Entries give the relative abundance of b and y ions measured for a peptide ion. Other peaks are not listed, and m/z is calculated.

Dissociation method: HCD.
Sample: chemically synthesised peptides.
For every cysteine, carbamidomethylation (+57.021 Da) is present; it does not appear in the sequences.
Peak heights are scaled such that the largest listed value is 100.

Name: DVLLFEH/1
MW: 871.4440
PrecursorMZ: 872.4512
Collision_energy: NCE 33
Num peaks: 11
156.08 85 y1
215.10 46 b2
285.12 30 y2
328.19 100 b3
432.19 41 y3
441.27 33 b4
545.27 16 y4
588.34 6 b5
658.36 8 y5
717.38 2 b6
757.42 2 y6

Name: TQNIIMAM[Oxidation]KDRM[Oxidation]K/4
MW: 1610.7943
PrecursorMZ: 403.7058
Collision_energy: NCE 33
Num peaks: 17
147.11 20 y1
230.11 100 b2
294.15 6 y2
344.16 89 b3
347.19 6 y5++
420.71 11 y6++
440.23 9 b11+++
450.25 10 y3
456.23 25 y7++
457.24 46 b4
521.75 34 y8++
565.28 14 y4
570.32 2 b5
578.29 9 y9++
693.37 17 y5
840.41 4 y6
911.44 3 y7

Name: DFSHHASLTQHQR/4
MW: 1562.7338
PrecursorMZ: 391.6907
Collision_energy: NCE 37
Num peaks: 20
175.12 56 y1
220.62 29 y3++
263.10 5 b2
303.18 70 y2
335.17 13 y5++
359.86 3 y9+++
391.72 6 y6++
405.54 7 y10+++
435.23 7 y7++
440.24 100 y3
470.75 6 y8++
487.19 2 b4
539.28 18 y9++
568.30 56 y4
624.25 3 b5
651.33 5 y11++
669.34 59 y5
782.43 12 y6
869.46 43 y7
940.50 30 y8

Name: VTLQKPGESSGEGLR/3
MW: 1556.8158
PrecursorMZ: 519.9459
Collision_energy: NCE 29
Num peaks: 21
175.12 3 y1
201.12 23 b2
288.20 1 y2
309.66 1 y6++
345.22 7 y3
353.18 2 y7++
442.27 1 b4
474.27 1 y4
494.74 10 y10++
514.27 6 b10++
531.29 9 y5
558.79 36 y11++
618.32 8 y6
622.82 12 y12++
679.36 47 y13++
705.35 10 y7
729.88 59 y14++
834.40 1 y8
891.42 4 y9
988.47 100 y10
1116.56 7 y11

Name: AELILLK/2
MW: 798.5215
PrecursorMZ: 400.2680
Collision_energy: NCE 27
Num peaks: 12
147.11 15 y1
201.09 56 b2
243.69 1 y4++
260.20 28 y2
300.23 2 y5++
314.17 11 b3
373.28 31 y3
427.26 3 b4
486.36 29 y4
540.34 2 b5
599.45 100 y5
728.49 22 y6

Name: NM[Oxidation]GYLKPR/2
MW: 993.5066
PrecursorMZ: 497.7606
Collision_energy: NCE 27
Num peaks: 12
175.12 7 y1
262.09 40 b2
272.17 52 y2
319.11 10 b3
367.22 13 y6++
400.27 17 y3
440.74 41 y7++
482.17 9 b4
513.35 24 y4
595.25 7 b5
676.41 16 y5
733.44 100 y6

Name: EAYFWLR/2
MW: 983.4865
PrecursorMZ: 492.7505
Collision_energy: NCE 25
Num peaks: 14
175.12 15 y1
201.09 13 b2
288.20 37 y2
311.18 11 y4++
364.15 4 b3
392.71 15 y5++
428.23 1 y6++
474.28 100 y3
511.22 1 b4
621.35 64 y4
697.30 1 b5
784.41 33 y5
810.38 1 b6
855.45 3 y6

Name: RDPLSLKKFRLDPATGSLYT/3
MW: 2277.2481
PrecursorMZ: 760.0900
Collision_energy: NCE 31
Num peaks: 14
120.07 17 y1
272.14 28 b2
283.13 56 y2
641.31 7 y6
682.39 9 b6
735.43 100 b12++
809.40 10 y8
819.48 13 b14++
870.00 6 b15++
898.51 10 b16++
899.00 10 y16++
942.03 41 b17++
998.57 91 b18++
1080.10 8 b19++

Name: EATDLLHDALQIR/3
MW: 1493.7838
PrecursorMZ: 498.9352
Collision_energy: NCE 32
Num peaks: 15
175.12 15 y1
201.09 4 b2
288.20 10 y2
416.26 26 y3
426.74 100 y7++
483.28 35 y8++
529.35 18 y4
539.82 31 y9++
597.34 52 y10++
600.38 28 y5
647.86 36 y11++
683.38 6 y12++
715.41 63 y6
852.47 39 y7
965.55 8 y8